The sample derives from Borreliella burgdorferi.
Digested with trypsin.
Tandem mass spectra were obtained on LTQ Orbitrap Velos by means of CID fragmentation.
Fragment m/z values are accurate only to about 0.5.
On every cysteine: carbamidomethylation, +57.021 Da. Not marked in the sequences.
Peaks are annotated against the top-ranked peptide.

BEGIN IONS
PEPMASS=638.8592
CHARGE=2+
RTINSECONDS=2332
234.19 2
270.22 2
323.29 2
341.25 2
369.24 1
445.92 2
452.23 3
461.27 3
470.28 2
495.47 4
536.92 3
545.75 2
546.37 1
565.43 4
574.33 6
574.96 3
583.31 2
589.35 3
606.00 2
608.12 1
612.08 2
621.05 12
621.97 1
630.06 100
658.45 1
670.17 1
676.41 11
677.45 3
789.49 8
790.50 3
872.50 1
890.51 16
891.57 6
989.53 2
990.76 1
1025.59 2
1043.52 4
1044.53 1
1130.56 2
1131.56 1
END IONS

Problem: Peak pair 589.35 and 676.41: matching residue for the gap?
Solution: The residue mass of serine (S) is 87.03, which matches the gap of 87.06.

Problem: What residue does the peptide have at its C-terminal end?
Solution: Lysine [K].

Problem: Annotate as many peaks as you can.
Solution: 445.92 = y8^2+ | 461.27 = y4 | 470.28 = b5-H2O | 495.47 = y9^2+ | 536.92 = y10-H2O^2+ | 545.75 = y10^2+ | 565.43 = y11-H2O^2+ | 574.33 = y11^2+ | 583.31 = b6-H2O | 589.35 = y5 | 630.06 = parent-H2O^2+ | 676.41 = y6 | 677.45 = y6 isotope | 789.49 = y7 | 790.50 = y7 isotope | 890.51 = y8 | 891.57 = y8 isotope | 989.53 = y9 | 1025.59 = b10-H2O | 1043.52 = b10 | 1044.53 = b10 isotope | 1130.56 = b11 | 1131.56 = b11 isotope

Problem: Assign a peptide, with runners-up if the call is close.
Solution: EGTVTLSKNISK
Reliability: 99%